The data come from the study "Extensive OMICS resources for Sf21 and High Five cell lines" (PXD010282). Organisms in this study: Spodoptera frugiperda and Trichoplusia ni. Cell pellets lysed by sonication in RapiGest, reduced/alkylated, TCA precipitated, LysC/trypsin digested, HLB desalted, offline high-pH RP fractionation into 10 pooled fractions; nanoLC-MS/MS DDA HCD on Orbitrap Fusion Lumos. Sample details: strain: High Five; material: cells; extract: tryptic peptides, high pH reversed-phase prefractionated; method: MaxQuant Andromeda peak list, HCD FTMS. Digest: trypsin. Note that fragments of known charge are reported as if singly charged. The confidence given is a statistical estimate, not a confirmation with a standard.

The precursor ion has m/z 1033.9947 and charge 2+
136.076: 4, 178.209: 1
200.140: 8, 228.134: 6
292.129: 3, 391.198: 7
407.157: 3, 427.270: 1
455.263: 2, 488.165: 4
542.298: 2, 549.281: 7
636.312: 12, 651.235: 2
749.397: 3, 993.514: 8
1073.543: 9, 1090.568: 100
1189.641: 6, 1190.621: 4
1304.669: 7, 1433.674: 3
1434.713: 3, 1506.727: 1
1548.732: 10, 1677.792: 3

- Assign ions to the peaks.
  y5+ (549.281) | y6+ +S (636.312) | y7+ +I (749.397) | y9+ +PF (993.514) | y10+ +P (1090.568) | y11+ +V (1189.641) | y12+ +D (1304.669) | y14+ +DE (1548.732) | b2+ +NL (228.134) | b3+ +Y (391.198) | y10-NH3+ (1073.543) | a2+ (200.140) | int(YQ) (292.129) | int(YQD) (407.157) | int(PPFI) (455.263) | int(QDED) (488.165) | int(PPFIS) (542.298) | Imm-Y (136.076)

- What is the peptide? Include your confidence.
  NLYQDEDVPPFISPYGGR
Confidence in the match: confident, 99%

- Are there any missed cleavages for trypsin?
  The peptide contains none.

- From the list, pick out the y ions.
  y5, y6, y7, y9, y10, y11, y12 and y14.

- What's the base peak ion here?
  m/z 1090.568 is identified as y10+, representing the last 10 residues (PPFISPYGGR), charge 1+.

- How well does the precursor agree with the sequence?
  Since the calculated m/z is 1033.9945, the error works out to +0.2 ppm.